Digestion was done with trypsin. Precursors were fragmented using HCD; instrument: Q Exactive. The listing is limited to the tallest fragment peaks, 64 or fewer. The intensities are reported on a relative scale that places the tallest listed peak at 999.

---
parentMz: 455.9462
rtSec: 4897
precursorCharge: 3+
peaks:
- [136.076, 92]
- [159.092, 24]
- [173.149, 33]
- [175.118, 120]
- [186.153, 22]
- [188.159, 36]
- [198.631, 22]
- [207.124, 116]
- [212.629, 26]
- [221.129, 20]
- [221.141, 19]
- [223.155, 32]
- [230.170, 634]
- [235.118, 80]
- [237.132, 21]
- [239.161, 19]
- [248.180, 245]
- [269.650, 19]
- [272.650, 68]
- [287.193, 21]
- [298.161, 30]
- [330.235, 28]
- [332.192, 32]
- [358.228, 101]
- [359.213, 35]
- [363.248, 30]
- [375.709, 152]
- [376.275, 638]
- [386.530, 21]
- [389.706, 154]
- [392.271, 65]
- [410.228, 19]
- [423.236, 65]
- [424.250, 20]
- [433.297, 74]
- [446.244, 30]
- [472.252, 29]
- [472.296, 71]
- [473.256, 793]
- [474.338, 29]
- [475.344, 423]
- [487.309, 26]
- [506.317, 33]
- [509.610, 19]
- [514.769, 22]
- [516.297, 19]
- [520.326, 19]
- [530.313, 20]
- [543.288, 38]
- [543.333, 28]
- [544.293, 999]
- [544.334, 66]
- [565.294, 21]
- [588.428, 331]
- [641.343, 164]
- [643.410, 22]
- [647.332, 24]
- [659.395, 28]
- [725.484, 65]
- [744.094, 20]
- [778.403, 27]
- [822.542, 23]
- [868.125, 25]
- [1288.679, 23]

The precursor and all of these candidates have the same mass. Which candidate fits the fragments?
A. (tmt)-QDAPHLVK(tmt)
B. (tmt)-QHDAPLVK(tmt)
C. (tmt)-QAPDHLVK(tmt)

Answer A: (tmt)-QDAPHLVK(tmt).

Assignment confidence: secure
Peak identities: 544.293 -> b3; 473.256 -> b2; 376.275 -> y1; 230.170 -> tag ion; 475.344 -> y2; 588.428 -> y3; 641.343 -> b4; 389.706 -> b5++; 207.124 -> internal PH-CO; 358.228 -> b1; 235.118 -> internal PH; 725.484 -> y4; 363.248 -> y4++; 446.244 -> b6++; 330.235 -> a1; 778.403 -> b5; 822.542 -> y5; 516.297 -> a3